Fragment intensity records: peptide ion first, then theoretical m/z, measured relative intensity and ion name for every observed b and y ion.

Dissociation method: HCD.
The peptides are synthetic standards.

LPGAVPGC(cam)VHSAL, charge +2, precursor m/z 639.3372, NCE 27
132.102 4 y1
203.139 1 y2
211.144 8 b2
268.166 4 b3
290.171 2 y3
339.203 19 b4
420.705 4 y8²⁺
427.230 8 y4
438.271 45 b5
470.239 1 y9²⁺
494.755 13 b10²⁺
526.298 2 y5
538.271 15 b11²⁺
573.790 14 b12²⁺
582.795 50 y12²⁺
686.329 1 y6
743.350 3 y7
840.403 100 y8
851.444 4 b9
939.472 11 y9
988.503 3 b10
1010.509 2 y10
1067.530 15 y11
1164.583 3 y12

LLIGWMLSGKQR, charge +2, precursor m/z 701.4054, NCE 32
175.119 55 y1
227.175 61 b2
488.294 12 y4
531.779 31 y9²⁺
575.326 13 y5
588.321 84 y10²⁺
644.863 16 y11²⁺
688.410 39 y6
819.451 67 y7
1005.530 18 y8
1062.551 100 y9
1175.635 37 y10

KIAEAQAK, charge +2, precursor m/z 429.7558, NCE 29
147.113 100 y1
242.186 19 b2
617.325 3 y6
712.399 38 b7
730.409 10 y7